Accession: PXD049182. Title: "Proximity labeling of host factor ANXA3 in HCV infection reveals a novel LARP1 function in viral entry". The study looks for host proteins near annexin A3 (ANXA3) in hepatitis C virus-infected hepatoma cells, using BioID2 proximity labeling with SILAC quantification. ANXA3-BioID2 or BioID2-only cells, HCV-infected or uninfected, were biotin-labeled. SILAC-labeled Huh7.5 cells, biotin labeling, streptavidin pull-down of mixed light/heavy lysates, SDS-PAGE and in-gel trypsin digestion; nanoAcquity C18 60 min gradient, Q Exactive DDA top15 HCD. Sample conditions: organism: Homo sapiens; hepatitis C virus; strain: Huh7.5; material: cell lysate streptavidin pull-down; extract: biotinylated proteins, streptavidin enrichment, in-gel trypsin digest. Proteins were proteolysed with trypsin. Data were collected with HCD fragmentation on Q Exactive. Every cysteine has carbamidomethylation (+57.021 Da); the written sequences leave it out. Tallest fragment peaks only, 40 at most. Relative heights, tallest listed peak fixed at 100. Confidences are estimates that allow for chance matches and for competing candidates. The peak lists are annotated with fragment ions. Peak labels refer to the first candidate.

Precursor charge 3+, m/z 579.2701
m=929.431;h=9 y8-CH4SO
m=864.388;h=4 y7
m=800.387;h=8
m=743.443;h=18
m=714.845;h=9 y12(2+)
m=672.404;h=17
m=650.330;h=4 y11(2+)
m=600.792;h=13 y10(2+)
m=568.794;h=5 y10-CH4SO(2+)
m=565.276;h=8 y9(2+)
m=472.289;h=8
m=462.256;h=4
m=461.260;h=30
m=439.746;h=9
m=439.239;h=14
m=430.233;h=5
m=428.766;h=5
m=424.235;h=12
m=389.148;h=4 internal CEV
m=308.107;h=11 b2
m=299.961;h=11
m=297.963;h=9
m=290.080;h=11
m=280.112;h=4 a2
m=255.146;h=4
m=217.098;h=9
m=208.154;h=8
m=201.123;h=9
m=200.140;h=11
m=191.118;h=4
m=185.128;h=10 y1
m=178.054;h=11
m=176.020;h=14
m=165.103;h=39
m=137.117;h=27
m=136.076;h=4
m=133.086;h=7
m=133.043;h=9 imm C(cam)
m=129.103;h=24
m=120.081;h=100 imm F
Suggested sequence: FCEVAK(+8.01)ENGM(+15.99)DVFR(+10.01) 0.85 or none of these 0.15
Modifications: a heavy SILAC label on K6, oxidation on M10 and a heavy SILAC label on R14 | Formula: C61[13C]12H112N14[15N]6O24S2 | Theoretical neutral mass: 1734.7824 Da | Matched intensity: 36% | Bond coverage: 6 of 13 | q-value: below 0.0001 | Protein: Pyruvate carboxylase, mitochondrial (PC, P11498) | Position in protein: 662-675